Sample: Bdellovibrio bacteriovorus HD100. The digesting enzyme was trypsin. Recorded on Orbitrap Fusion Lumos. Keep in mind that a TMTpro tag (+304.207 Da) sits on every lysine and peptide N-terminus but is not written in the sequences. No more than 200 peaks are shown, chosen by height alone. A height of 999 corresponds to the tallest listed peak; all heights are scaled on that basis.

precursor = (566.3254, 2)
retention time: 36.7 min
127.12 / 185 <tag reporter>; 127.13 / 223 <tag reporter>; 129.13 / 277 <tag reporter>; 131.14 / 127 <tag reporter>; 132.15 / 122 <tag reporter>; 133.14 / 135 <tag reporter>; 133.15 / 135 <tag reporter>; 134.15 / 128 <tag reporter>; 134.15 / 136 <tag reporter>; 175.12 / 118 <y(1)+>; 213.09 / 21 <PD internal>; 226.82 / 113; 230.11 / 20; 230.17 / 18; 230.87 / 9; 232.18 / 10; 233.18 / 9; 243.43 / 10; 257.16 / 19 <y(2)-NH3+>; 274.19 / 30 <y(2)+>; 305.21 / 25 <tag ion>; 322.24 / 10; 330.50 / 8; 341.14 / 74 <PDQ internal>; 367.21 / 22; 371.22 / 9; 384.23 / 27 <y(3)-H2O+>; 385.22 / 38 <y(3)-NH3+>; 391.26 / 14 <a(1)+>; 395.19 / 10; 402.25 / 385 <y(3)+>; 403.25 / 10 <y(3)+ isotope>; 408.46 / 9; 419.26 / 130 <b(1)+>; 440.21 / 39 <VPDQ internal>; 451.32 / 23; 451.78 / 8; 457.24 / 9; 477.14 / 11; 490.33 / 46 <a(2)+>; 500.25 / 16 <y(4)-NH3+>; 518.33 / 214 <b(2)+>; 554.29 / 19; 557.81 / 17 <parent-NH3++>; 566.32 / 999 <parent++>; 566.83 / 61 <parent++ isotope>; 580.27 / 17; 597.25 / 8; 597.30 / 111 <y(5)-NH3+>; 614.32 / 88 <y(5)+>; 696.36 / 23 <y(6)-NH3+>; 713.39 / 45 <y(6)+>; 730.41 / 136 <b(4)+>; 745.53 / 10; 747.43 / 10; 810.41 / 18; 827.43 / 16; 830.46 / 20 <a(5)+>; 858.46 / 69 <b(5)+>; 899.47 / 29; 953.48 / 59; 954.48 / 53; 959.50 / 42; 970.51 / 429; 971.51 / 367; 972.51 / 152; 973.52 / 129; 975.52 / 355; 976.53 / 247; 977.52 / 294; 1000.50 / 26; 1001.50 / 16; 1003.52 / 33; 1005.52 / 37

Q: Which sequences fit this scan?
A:
1. NVPDQVR - 98%